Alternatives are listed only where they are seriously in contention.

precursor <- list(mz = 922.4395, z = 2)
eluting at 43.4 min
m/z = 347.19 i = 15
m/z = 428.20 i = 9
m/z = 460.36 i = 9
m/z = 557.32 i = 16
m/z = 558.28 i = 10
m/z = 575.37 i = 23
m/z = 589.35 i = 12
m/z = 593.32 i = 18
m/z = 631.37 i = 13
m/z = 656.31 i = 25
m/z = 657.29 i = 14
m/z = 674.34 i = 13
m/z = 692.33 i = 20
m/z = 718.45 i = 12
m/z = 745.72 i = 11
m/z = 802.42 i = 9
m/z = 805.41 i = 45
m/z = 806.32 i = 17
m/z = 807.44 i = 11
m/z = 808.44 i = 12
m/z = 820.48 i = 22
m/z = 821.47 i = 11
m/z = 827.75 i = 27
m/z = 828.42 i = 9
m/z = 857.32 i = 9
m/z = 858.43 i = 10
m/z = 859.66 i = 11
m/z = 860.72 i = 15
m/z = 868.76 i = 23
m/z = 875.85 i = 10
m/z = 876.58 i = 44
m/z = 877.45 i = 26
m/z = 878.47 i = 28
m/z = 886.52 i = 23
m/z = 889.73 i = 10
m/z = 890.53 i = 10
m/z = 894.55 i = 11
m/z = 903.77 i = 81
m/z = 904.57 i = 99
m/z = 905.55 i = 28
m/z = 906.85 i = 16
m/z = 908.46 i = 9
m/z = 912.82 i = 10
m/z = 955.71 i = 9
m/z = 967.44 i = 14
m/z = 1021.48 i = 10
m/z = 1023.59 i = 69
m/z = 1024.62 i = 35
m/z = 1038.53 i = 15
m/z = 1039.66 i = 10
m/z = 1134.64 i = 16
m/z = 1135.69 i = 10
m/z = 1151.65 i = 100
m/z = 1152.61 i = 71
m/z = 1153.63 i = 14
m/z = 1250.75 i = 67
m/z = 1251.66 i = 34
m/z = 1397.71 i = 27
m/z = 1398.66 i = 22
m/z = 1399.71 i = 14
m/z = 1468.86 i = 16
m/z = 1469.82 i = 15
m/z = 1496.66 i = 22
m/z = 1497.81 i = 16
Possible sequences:
* STGEAFVQFASQ(+0.98)EIAEK as its M+1 isotope (prob. 0.90)
PTMs: deamidation on Q12
Elemental formula: C81H123N19O30
Calculated mass: 1841.8683 Da
Explained intensity: 63%
Bonds covered: 12 of 16
Neutral mass: 1842.864 Da (M+1 peak)
Order not fixed by the main ion series: T2-E4, A15-K17
Marked peaks:
m/z = 347.19 i = 15 ion = y3 or a4
m/z = 428.20 i = 9 ion = b5-H2O
m/z = 460.36 i = 9 ion = y4
m/z = 557.32 i = 16 ion = ?
m/z = 558.28 i = 10 ion = ?
m/z = 575.37 i = 23 ion = b6-H2O
m/z = 589.35 i = 12 ion = y5
m/z = 593.32 i = 18 ion = b6
m/z = 631.37 i = 13 ion = ?
m/z = 656.31 i = 25 ion = ?
m/z = 657.29 i = 14 ion = ?
m/z = 674.34 i = 13 ion = b7-H2O
m/z = 692.33 i = 20 ion = b7
m/z = 718.45 i = 12 ion = y6
m/z = 745.72 i = 11 ion = ?
m/z = 802.42 i = 9 ion = b8-H2O
m/z = 805.41 i = 45 ion = y7
m/z = 806.32 i = 17 ion = y7 M+1
m/z = 807.44 i = 11 ion = ?
m/z = 808.44 i = 12 ion = ?
m/z = 820.48 i = 22 ion = b8
m/z = 821.47 i = 11 ion = b8 M+1
m/z = 827.75 i = 27 ion = ?
m/z = 828.42 i = 9 ion = ?
m/z = 857.32 i = 9 ion = ?
m/z = 858.43 i = 10 ion = y8-H2O
m/z = 859.66 i = 11 ion = ?
m/z = 860.72 i = 15 ion = ?
m/z = 868.76 i = 23 ion = ?
m/z = 875.85 i = 10 ion = ?
m/z = 876.58 i = 44 ion = y8
m/z = 877.45 i = 26 ion = y8 M+1
m/z = 878.47 i = 28 ion = y16++
m/z = 886.52 i = 23 ion = ?
m/z = 889.73 i = 10 ion = ?
m/z = 890.53 i = 10 ion = ?
m/z = 894.55 i = 11 ion = ?
m/z = 903.77 i = 81 ion = ?
m/z = 904.57 i = 99 ion = ?
m/z = 905.55 i = 28 ion = ?
m/z = 906.85 i = 16 ion = ?
m/z = 908.46 i = 9 ion = ?
m/z = 912.82 i = 10 ion = p-H2O++
m/z = 955.71 i = 9 ion = ?
m/z = 967.44 i = 14 ion = b9
m/z = 1021.48 i = 10 ion = b10-NH3
m/z = 1023.59 i = 69 ion = y9
m/z = 1024.62 i = 35 ion = y9 M+1
m/z = 1038.53 i = 15 ion = b10
m/z = 1039.66 i = 10 ion = b10 M+1
m/z = 1134.64 i = 16 ion = y10-NH3
m/z = 1135.69 i = 10 ion = y10-NH3 M+1
m/z = 1151.65 i = 100 ion = y10
m/z = 1152.61 i = 71 ion = y10 M+1
m/z = 1153.63 i = 14 ion = ?
m/z = 1250.75 i = 67 ion = y11
m/z = 1251.66 i = 34 ion = y11 M+1
m/z = 1397.71 i = 27 ion = y12
m/z = 1398.66 i = 22 ion = y12 M+1
m/z = 1399.71 i = 14 ion = ?
m/z = 1468.86 i = 16 ion = y13
m/z = 1469.82 i = 15 ion = y13 M+1
m/z = 1496.66 i = 22 ion = b14
m/z = 1497.81 i = 16 ion = b14 M+1

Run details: Organism(s): Homo sapiens. Recorded for this sample: strain: HEK293T; material: cells; method: CARPID proximity labelling, LC-MS/MS. The enzyme used for digestion was trypsin. Ions fragmented via CID. Low-resolution MS/MS; allow 0.5 m/z on fragment masses.